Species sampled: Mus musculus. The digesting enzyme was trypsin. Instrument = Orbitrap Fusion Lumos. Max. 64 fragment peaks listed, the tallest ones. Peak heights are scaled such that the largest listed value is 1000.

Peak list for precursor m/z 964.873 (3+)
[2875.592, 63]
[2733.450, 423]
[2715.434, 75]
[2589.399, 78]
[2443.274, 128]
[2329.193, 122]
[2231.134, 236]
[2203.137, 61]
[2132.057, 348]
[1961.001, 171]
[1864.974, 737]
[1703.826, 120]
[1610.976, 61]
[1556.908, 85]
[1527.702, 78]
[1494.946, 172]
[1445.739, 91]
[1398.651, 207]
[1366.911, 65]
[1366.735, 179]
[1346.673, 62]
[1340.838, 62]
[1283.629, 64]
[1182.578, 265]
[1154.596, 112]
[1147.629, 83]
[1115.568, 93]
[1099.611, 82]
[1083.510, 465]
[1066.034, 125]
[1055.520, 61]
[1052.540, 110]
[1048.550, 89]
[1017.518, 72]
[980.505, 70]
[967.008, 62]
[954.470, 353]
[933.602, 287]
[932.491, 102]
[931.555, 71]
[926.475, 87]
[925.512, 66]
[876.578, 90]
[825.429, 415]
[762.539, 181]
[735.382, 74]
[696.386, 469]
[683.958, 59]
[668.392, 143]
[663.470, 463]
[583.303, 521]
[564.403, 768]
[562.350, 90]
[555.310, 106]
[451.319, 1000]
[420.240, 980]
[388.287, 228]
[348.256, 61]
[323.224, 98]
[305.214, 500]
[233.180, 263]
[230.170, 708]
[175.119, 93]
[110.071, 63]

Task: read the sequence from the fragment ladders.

At charge 3+, a precursor m/z of 964.873 gives a neutral mass of 2891.597 Da.

Here is the y series, read from the C-terminus and starting from water plus a proton (19.018):
y1 451.319: +432.301 = K(+304.21)
y2 564.403: +113.084 = L/I
y3 663.470: +99.067 = V
y4 762.539: +99.069 = V
y5 876.578: +114.039 = N
y6 933.602: +57.024 = G
y8 1494.946: +561.344 = tentatively E + K(+304.21), order unknown
MH+ minus the last y ion: 1397.66 = a gap that this step does not resolve

The b ions, taken from the N-terminus, build up from a proton (1.007):
b1 420.240: +419.233 = D with the terminal +304.21
b2 583.303: +163.063 = Y
b3 696.386: +113.083 = L/I
b4 825.429: +129.043 = E
b5 954.470: +129.041 = E
b6 1083.510: +129.040 = E
b7 1182.578: +99.068 = V
b8 1283.629: +101.051 = T
b9 1398.651: +115.022 = D
b10 1527.702: +129.051 = E
b? 2329.193: +801.491 = a gap that this step does not resolve
MH+ - H2O - last b ion: 545.40 = tentatively K(+304.21) + L/I, order unknown

From b 1527.702, y 933.602 and the neutral mass: 432.31 = K(+304.21)

The spectrum is assigned to [TMTpro]-DYIEEEVTDEK[TMTpro]GNVVLK[TMTpro], calculated mass 2891.595 Da. The steps do not tell L from I, so the letters chosen there are not shown by the ladders.

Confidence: firm
Peak identities: 305.214: tag ion; 420.240: b1; 451.319: y1; 555.310: a2; 562.350: EK[TMTpro] internal; 564.403: y2; 583.303: b2; 663.470: y3; 668.392: a3; 696.386: b3; 762.539: y4; 825.429: b4; 876.578: y5; 926.475: a5; 933.602: y6; 954.470: b5; 980.505: b11++; 1055.520: a6; 1066.034: b13++; 1083.510: b6; 1115.568: b14++; 1182.578: b7; 1283.629: b8; 1398.651: b9; 1494.946: y8; 1527.702: b10; 2329.193: b15